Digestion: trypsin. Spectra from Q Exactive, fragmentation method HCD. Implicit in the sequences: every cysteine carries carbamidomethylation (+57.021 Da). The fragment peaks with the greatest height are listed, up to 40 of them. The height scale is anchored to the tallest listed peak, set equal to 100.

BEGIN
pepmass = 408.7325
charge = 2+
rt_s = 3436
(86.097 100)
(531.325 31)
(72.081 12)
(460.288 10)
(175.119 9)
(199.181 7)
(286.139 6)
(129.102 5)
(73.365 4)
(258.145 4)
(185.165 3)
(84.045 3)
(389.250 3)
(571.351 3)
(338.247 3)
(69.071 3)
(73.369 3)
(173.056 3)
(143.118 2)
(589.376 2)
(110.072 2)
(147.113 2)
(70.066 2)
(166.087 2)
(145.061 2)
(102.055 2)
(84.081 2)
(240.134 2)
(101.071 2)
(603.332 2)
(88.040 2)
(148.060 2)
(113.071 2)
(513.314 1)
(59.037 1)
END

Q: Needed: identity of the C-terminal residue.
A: It is arginine (R).

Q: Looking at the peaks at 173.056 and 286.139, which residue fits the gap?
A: For a gap of 113.083, the match is leucine or isoleucine (L/I), with residue mass 113.084.

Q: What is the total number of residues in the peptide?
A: Residue count: 8.

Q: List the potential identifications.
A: DGIAATLR
Est. probability: 0.98

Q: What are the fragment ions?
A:
m/z 86.097: immonium L/I
m/z 88.040: a1
m/z 145.061: a2
m/z 173.056: b2
m/z 175.119: y1
m/z 258.145: a3
m/z 286.139: b3
m/z 389.250: y3
m/z 460.288: y4
m/z 513.314: y5-H2O
m/z 531.325: y5

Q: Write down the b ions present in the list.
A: b2 and b3.